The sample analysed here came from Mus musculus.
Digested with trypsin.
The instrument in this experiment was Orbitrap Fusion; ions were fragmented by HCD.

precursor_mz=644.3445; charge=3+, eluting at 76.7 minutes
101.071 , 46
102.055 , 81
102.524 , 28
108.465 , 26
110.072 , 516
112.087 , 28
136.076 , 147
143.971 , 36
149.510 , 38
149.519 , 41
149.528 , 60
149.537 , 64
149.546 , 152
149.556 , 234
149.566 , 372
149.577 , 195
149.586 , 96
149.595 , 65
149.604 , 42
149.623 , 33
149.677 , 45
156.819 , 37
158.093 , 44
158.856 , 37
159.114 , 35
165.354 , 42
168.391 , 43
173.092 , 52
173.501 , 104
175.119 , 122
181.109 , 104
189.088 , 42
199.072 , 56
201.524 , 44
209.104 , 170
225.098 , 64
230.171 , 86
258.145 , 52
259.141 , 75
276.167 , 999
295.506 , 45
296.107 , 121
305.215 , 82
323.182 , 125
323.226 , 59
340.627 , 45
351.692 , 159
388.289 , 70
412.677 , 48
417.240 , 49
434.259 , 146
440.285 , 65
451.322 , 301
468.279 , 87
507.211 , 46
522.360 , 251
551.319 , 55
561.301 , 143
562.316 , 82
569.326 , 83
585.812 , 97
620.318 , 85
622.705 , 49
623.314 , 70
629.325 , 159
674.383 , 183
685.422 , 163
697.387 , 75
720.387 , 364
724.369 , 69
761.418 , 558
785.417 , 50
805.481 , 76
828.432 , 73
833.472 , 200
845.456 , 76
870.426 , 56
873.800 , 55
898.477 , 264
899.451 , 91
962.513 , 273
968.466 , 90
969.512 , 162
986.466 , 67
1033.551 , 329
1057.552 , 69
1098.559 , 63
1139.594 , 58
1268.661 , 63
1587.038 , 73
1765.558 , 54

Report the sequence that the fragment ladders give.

The precursor sits at m/z 644.3445 with charge 3+, so the neutral mass is 1930.012 Da.

The y-ion series, read from the C-terminus, with a start of 19.018 (water plus a proton):
y1 175.119: +156.101 = R
y2 276.167: +101.048 = T
y(n) 561.301: +285.134 = a gap that could be E + R, or V + W
y(n) 674.383: +113.082 = L/I
y(n) 761.418: +87.035 = S
y(n) 898.477: +137.059 = H
y(n) 969.512: +71.035 = A
y(n) 1098.559: +129.047 = E
y(n) 1268.661: +170.102 = a gap that could be A + V, or G + L/I
Difference between MH+ and the last y ion: 662.36 = a stretch of undetermined residues

Reading from the N-terminal end, the b series starts at a proton (1.007):
b1 434.259: +433.252 = E with the terminal +304.21
b2 562.316: +128.057 = Q
b4 720.387: +158.071 = a gap that could be A + S, or G + T
b5 833.472: +113.085 = L/I
b6 962.513: +129.041 = E
b7 1033.551: +71.038 = A

Between the cleavages of b 562.316 and y 1268.661, by the precursor mass: 101.05 = T
Between the cleavages of b 720.387 and y 1268.661, by the precursor mass: 57.02 = G

The steps fix (tmtpro)-EQTGLEAHSL[285.134 Da]TR, where a mass stands for residues that they leave open. Each L may be isoleucine.

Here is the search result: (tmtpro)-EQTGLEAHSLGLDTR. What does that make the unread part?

GLD accounts for the 285.134 gap (calc. 285.132).
Total: 1930.008 Da calculated, 1930.012 Da from the precursor.

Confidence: very strong, 99%
Fragment ions:
mz,ion
276.167,y(2)
761.418,y(7)
110.072,H immonium
720.387,b(4)
1033.551,b(7)
962.513,b(6)
898.477,y(8)
833.472,b(5)
674.383,y(6)
209.104,internal-AH
969.512,y(9)
629.325,b(9)(2+)
434.259,b(1)
561.301,y(5)
175.119,y(1)
181.109,internal-AH-CO
585.812,b(8)(2+)
620.318,b(9)-H2O(2+)
562.316,b(2)
305.215,cleaved tag
102.055,E immonium
805.481,a(5)
259.141,y(2)-NH3
828.432,b(13)(2+)
225.098,internal-HS
1098.559,y(10)
1268.661,y(12)
258.145,internal-SLG
101.071,Q immonium
158.093,y(1)-NH3
112.087,R-NH3 immonium